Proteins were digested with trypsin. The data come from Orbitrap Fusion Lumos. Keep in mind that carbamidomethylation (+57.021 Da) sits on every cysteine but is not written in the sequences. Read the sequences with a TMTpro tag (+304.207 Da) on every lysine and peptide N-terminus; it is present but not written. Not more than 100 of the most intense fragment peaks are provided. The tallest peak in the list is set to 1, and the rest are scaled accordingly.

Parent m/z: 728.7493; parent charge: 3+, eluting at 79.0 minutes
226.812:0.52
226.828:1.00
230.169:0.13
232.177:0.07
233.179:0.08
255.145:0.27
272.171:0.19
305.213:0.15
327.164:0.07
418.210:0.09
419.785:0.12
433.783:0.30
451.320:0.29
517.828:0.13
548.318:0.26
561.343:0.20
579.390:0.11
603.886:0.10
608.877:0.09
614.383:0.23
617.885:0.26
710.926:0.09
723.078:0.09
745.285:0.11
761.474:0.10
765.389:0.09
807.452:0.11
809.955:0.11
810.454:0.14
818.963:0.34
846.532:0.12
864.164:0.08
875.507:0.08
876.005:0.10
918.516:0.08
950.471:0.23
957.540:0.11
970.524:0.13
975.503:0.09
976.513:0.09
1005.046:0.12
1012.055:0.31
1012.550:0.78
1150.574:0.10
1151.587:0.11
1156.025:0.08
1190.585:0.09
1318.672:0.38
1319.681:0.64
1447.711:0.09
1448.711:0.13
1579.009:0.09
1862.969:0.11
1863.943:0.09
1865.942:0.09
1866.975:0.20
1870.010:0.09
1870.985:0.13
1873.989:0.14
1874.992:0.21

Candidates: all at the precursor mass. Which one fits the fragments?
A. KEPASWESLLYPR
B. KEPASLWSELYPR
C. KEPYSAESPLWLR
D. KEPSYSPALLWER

Option B. Counting the matched b and y ions gives 10 for A, 13 for B, 3 for C and 3 for D.

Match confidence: very high, 99%
Explained peaks: y2 272.17; y4 548.32; y7 950.47; y9 1150.57; y11 1318.67; y12 1447.71; b2++ 433.78; b4++ 517.83; b5++ 561.34; b6++ 617.89; b7++ 710.93; b9++ 818.96; b10++ 875.51; y2-NH3 255.15; y3-NH3 418.21; b6-H2O++ 608.88; b9-H2O++ 809.96; b9-NH3++ 810.45; p-NH3+++ 723.08; intact tag 305.21; b10++ 13C 876.01; y9 13C 1151.59; y12 13C 1448.71